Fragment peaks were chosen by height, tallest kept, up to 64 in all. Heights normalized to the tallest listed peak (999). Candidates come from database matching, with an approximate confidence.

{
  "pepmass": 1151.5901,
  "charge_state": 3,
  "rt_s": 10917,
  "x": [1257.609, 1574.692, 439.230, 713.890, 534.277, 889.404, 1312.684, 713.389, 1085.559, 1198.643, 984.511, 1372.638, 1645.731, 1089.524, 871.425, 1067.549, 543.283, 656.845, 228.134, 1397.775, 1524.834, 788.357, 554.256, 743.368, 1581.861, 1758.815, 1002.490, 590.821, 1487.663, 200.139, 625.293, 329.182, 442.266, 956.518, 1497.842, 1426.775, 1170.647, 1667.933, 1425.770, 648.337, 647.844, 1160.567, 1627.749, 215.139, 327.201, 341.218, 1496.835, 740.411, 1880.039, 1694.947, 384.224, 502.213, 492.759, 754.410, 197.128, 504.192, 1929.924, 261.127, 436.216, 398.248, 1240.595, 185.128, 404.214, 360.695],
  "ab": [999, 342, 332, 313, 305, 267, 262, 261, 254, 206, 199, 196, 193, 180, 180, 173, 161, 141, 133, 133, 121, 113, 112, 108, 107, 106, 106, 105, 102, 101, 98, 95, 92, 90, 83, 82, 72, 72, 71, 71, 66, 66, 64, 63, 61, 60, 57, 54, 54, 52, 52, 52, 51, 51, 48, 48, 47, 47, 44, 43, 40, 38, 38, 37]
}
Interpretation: RQISEEQLTINIVGILASDDPASITYADYTR (confidence 99%)
Theoretical neutral mass: 3451.7471 Da
Explained intensity: 93%
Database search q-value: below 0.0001
Protein: Methylenetetrahydrofolate dehydrogenase (mtd, Q8KEH0)
Species: Chlorobaculum tepidum
Order taken from the database: R1-I3, S4-E6, Y29-R31
Peaks accounted for: 1257.609 [y11], 1574.692 [y14], 439.230 [y3], 713.890 [b12^2 M+1], 534.277 [b9-18^2], 889.404 [y7], 1312.684 [b11], 713.389 [b12^2], 1085.559 [b9], 1198.643 [b10], 984.511 [b8], 1372.638 [y12], 1645.731 [y15], 1089.524 [y9], 871.425 [b7], 1067.549 [b9-18], 543.283 [b9^2], 656.845 [b11^2], 228.134 [internal IN], 1397.775 [a12], 1524.834 [b13], 788.357 [y6], 554.256 [y4], 743.368 [b6], 1581.861 [b14], 1758.815 [y16], 1002.490 [y8], 590.821 [b10-18^2], 1487.663 [y13], 200.139 [internal IN-28], 625.293 [y5], 329.182 [internal QIS], 442.266 [internal LTIN], 956.518 [a8], 1497.842 [a13 M+1], 1426.775 [b12 M+1], 1170.647 [a10], 1425.770 [b12], 648.337 [b11-17^2], 647.844 [b11-18^2], 1160.567 [y10], 215.139 [internal LT], 327.201 [internal NIV], 341.218 [internal INI], 1496.835 [a13], 1694.947 [b15], 384.224 [internal NIVG], 492.759 [b8^2], 754.410 [b13-17^2], 197.128 [internal LT-18], 436.216 [b7^2], 398.248 [b3], 185.128 [internal LA]

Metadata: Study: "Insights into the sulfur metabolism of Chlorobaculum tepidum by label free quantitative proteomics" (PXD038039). organism=Chlorobaculum tepidum TLS. Peptides were generated by digestion with trypsin. The peptide ions were fragmented by HCD.